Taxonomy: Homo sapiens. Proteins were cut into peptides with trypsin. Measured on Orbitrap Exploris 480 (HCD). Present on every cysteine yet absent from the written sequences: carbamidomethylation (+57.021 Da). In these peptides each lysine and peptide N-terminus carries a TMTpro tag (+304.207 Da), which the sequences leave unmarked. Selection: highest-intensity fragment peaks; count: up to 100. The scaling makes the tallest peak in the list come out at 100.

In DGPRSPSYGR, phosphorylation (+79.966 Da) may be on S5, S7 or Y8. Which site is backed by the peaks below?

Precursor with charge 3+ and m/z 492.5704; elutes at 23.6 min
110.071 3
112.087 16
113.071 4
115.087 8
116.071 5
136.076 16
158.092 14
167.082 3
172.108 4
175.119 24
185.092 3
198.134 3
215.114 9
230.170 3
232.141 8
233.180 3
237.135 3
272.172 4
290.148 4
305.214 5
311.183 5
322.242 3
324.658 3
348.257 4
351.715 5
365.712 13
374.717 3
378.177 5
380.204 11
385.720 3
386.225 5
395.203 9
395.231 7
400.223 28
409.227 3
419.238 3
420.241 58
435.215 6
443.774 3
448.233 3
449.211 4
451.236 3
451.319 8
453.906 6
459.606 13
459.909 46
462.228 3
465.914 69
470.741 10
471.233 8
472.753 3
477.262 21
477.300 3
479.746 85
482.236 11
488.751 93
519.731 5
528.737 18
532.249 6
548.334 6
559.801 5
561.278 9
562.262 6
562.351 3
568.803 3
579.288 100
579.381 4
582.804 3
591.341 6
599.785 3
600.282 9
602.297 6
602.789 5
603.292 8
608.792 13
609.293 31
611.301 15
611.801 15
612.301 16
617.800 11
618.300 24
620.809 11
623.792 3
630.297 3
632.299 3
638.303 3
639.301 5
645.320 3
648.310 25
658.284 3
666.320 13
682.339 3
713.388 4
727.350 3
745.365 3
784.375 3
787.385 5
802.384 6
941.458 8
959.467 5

Position of the modification: S5. Written out: DGPRS[Phospho]PSYGR. When tested against y5++ at 290.148, y4 at 482.236 and y5 at 579.288, the placement at S5 holds and the placement at S7 does not. When tested against y3 at 395.203, y4 at 482.236 and y5 at 579.288, the placement at S5 holds and the placement at Y8 does not.

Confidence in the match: high
Ions assigned: 175.119 is y1 | 232.141 is y2 | 395.203 is y3 | 482.236 is y4 | 579.288 is y5 | 290.148 is y5++ | 528.737 is y9++ | 420.241 is b1 | 477.262 is b2 | 365.712 is b4++ | 449.211 is b5++ | 158.092 is y1-NH3 | 215.114 is y2-NH3 | 378.177 is y3-NH3 | 561.278 is y5-H2O | 562.262 is y5-NH3 | 648.310 is y6-H3PO4 | 324.658 is y6-H3PO4++ | 451.236 is y8-H3PO4++ | 479.746 is y9-H3PO4++ | 519.731 is y9-H2O++ | 713.388 is b4-NH3 | 400.223 is b5-H3PO4++ | 532.249 is b7-H2O++ | 459.909 is parent-H3PO4+++ | 167.082 is PS-H2O internal | 185.092 is PS internal | 311.183 is GPR internal | 112.087 is imm R-NH3 | 136.076 is imm Y | 305.214 is tag ion